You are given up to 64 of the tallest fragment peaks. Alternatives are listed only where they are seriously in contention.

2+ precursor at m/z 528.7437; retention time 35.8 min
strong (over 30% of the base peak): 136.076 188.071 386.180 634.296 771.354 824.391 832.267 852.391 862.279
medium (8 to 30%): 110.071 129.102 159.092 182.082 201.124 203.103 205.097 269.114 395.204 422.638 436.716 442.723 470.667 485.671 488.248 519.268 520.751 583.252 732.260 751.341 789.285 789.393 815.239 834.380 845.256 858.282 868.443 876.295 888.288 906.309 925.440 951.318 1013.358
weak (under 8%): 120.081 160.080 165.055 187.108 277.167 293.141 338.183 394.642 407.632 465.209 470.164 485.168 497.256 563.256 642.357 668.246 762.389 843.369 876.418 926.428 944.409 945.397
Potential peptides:
1. MTSRSTSTW (fairly confident)
Mods: none | Share of listed intensity explained: 13% | Bond coverage: 5 of 8 | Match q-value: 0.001 | Source protein: Nuclear autoantigen Sp-100 (SP100, P23497) | Neutral mass: 1055.473 Da
Peak annotations:
y1	205.097
y7	824.391
y8	925.440
b5	563.256
b7	751.341
b8	852.391
b8-18	834.380
immonium W	159.092
Probably co-isolated: LTDRGVM(+15.99)SY [z=2] - y1 182.082, y2 269.114, b6 642.357, b7 789.393, y7 843.369, y8 944.409

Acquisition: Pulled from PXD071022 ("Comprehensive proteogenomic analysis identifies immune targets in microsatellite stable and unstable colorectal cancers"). Sample from Homo sapiens. Sample details: material: primary tumor tissue (colon); clinical group: colorectal adenocarcinoma; extract: HLA class I peptides (W6/32 immunoprecipitation). Enzyme: none (no digestion step). The instrument in this experiment was Orbitrap Ascend.